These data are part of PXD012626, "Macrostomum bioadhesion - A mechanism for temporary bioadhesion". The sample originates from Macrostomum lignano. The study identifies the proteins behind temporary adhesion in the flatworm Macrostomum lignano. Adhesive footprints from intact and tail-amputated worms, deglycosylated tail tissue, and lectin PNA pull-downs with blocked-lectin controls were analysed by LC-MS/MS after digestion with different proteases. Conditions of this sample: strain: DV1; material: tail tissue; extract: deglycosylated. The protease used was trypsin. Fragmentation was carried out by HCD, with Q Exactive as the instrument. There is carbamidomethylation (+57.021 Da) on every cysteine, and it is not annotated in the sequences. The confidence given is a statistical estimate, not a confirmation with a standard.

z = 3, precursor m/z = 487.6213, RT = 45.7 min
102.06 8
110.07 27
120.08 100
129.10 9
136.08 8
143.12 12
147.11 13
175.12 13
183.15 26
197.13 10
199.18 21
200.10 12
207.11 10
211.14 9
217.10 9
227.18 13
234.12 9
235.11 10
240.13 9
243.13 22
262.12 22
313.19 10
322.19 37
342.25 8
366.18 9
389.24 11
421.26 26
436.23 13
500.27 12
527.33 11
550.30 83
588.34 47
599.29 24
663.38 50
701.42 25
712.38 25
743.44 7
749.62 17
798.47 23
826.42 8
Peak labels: 147.11 (y1 +K) | 389.24 (y3 +LE) | 588.34 (y5 +AQ) | 701.42 (y6 +L) | 798.47 (y7 +P) | 322.19 (b3 +AIH) | 421.26 (b4 +V) | 550.30 (b5 +E) | 663.38 (b6 +I) | 129.10 (y1-H2O) | 500.27 (y4-NH3) | 183.15 (int. IP-CO) | 200.10 (int. AQ) | 211.14 (int. IP) | 243.13 (int. EI) | 313.19 (int. LAQ) | 366.18 (int. HVE) | 102.06 (imm E) | 110.07 (imm H)
Candidate: AIHVEIPLAQLEK - 0.99
Modifications: none; Chemical formula: C67H113N17O19; Share of listed intensity explained: 56%; Bond coverage: 8 of 12; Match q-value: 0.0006; Neutral mass: 1459.842 Da